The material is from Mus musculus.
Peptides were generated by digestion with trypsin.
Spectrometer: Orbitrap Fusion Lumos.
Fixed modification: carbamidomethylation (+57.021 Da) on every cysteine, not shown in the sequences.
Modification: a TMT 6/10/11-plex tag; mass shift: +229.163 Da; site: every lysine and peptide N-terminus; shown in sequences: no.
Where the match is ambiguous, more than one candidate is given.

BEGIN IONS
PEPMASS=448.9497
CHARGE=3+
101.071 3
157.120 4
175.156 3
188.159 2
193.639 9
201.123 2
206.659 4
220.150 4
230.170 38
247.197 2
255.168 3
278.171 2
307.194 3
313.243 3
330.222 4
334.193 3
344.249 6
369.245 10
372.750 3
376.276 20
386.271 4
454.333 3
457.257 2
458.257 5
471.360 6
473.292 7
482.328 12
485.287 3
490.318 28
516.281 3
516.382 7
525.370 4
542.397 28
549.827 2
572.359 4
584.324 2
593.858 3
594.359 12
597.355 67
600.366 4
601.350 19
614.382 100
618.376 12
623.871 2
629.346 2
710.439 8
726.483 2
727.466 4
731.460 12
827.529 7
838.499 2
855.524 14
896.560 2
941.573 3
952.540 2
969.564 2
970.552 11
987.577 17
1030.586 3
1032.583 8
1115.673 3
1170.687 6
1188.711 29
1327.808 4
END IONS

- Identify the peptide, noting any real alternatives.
  #1 RLDIQNK [0.99]

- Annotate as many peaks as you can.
  immonium Q	101.07
b1^2	193.64
whole tag	230.17
y1	376.28
b1	386.27
a2	471.36
y2-17	473.29
b2-17	482.33
b6^2	485.29
y2	490.32
b3-17	597.36
y3-18	600.37
y3-17	601.35
b3	614.38
y3	618.38
b4-17	710.44
b4	727.47
y4	731.46
a5	827.53
b5-17	838.50
b5	855.52
a6	941.57
b6-17	952.54
b6	969.56